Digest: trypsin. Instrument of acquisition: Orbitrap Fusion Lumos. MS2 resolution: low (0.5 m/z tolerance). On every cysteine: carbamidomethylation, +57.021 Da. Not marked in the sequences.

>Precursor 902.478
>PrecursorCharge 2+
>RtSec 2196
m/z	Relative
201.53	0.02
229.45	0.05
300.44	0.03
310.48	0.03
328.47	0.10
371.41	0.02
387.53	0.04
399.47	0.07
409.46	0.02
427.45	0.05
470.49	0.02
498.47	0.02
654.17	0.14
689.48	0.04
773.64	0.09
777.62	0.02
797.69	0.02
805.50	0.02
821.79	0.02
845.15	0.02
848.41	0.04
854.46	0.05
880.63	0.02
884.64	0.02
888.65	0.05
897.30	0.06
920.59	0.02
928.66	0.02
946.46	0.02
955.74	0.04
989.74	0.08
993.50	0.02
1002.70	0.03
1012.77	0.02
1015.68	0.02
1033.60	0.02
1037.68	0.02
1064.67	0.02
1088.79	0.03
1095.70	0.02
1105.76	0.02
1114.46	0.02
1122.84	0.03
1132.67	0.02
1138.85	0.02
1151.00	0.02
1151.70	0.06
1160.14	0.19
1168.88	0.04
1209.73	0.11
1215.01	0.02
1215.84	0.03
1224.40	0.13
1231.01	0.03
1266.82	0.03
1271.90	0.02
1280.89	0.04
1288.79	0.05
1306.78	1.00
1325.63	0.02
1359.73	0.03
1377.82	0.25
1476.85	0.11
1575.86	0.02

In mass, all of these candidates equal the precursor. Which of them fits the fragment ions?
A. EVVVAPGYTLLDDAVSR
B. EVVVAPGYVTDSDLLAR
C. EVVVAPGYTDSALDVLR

Best fit: C

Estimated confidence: secure
Annotated peaks:
ion	m/z
b2	229.45
a3	300.44
b3-H2O	310.48
b3	328.47
y3	387.53
a4	399.47
b4-H2O	409.46
b4	427.45
y12^2	654.17
y13^2	689.48
y7	773.64
y9	989.74
y11	1209.73
y12-H2O	1288.79
y12	1306.78
y13-H2O	1359.73
y13	1377.82
y14	1476.85
y15	1575.86